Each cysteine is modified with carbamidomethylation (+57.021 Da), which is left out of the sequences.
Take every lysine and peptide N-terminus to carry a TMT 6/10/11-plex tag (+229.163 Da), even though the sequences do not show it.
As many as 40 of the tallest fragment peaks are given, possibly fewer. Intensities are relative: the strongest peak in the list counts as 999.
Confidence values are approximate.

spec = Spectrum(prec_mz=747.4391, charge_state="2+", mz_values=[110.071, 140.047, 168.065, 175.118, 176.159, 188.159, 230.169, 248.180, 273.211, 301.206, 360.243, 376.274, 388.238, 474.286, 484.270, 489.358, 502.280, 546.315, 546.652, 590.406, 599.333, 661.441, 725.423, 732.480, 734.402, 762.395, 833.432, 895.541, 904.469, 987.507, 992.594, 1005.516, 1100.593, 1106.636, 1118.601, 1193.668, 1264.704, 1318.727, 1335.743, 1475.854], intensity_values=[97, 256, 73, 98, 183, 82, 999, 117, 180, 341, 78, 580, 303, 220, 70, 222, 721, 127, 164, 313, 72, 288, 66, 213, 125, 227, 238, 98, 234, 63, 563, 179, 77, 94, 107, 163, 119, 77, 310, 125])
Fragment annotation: y1 +K = 376.274; y2 +I = 489.358; y3 +T = 590.406; y4 +A = 661.441; y5 +A = 732.480; y6 +Y = 895.541; y7 +P = 992.594; y8 +N = 1106.636; y9 +S = 1193.668; b1 +A = 301.206; b2 +S = 388.238; b3 +N = 502.280; b4 +P = 599.333; b5 +Y = 762.395; b6 +A = 833.432; b7 +A = 904.469; b8 +T = 1005.516; b9 +I = 1118.601; b3-H2O = 484.270; b8-H2O = 987.507; b9-H2O = 1100.593; a1 = 273.211; a2 = 360.243; a3 = 474.286; a5 = 734.402; whole tag = 230.169
Proposed peptide: ASNPYAATIK
Estimated confidence: 99%
Modifications: only the fixed ones; Formula: C62[13C]8H114N14[15N]2O19; Error: -1.3 ppm; Matched intensity: 78%; Cleavages seen: 9 of 9; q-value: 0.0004; From protein: Uncharacterized protein (NEMVEDRAFT_v1g127166, A7SQ46); Protein's organism: Nematostella vectensis

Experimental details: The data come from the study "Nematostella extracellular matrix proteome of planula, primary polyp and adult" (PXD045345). The sample material stems from Nematostella vectensis. The digestion used trypsin. Instrument used: Q Exactive.